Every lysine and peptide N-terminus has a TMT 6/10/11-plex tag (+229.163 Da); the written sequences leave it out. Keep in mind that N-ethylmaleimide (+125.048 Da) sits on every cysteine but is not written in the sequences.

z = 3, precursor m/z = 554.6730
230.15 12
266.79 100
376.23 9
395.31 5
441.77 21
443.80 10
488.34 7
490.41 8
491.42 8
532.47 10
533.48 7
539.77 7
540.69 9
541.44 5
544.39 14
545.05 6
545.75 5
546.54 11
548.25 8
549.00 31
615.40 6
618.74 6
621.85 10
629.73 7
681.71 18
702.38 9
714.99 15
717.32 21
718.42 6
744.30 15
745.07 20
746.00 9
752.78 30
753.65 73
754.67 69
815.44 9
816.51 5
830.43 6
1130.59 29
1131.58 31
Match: ASINSLLSDKR [very high, 98%]
Mods: only the fixed ones
Calculated monoisotopic mass: 1660.9878 Da
Intensity explained: 39%
Bonds covered: 6 of 10
Species: Mus musculus
Residues the ladder does not order: S2-N4, L7-D9
Labelled peaks: 266.79: y2 2+; 532.47: y2; 549.00: parent-H2O 3+; 615.40: b4; 681.71: y10 2+; 702.38: b5; 717.32: y4-NH3; 718.42: y4-NH3 isotope; 744.30: b10 2+; 815.44: b6; 816.51: b6 isotope; 830.43: y5-NH3; 1130.59: b9

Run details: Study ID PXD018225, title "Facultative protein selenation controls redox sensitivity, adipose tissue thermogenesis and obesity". Sample organism: Mus musculus. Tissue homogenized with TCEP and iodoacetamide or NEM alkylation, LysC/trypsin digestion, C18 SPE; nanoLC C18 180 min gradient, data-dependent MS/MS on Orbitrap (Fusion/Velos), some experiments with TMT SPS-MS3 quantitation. Enzyme: trypsin. The instrument in this experiment was LTQ Orbitrap Velos; ions were fragmented by CID. Expect fragment mass errors of up to 0.5 m/z.